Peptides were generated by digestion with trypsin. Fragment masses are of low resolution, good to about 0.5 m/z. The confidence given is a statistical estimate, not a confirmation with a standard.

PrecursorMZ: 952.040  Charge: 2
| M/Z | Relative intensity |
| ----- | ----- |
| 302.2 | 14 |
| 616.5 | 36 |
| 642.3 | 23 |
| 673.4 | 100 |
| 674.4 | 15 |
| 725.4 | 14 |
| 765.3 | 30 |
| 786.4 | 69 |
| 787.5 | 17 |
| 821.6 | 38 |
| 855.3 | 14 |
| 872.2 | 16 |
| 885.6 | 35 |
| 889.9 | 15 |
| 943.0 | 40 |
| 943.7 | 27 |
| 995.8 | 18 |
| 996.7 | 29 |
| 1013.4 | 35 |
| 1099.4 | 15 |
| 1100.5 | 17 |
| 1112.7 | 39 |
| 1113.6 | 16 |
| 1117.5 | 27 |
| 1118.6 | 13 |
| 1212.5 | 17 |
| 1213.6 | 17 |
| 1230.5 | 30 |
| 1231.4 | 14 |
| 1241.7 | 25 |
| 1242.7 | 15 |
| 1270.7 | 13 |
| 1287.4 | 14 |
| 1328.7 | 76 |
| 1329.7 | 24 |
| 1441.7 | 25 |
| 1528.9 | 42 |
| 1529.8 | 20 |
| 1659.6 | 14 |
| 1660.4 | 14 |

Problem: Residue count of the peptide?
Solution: 17 residues in total.

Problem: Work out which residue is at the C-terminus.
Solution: Lysine, K.

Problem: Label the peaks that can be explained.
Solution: 616.5 is y5, 673.4 is y6, 674.4 is y6 iso1, 765.3 is y14^2, 786.4 is y7, 787.5 is y7 iso1, 821.6 is y15^2, 872.2 is b8-18, 885.6 is y8, 943.0 is precursor-18^2, 996.7 is y9-17, 1013.4 is y9, 1099.4 is b10-18, 1100.5 is b10-17, 1112.7 is y10, 1113.6 is y10 iso1, 1117.5 is b10, 1118.6 is b10 iso1, 1212.5 is b11-18, 1230.5 is b11, 1231.4 is b11 iso1, 1241.7 is y11, 1242.7 is y11 iso1, 1270.7 is b12-17, 1287.4 is b12, 1328.7 is y12, 1329.7 is y12 iso1, 1441.7 is y13, 1528.9 is y14, 1529.8 is y14 iso1

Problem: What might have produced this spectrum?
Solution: NFLSLSEVQVLGPFKPK (99%)

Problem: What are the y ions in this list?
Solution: y5, y6, y7, y8, y9, y10, y11, y12, y13, y14 and y15.

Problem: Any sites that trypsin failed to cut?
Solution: None were missed.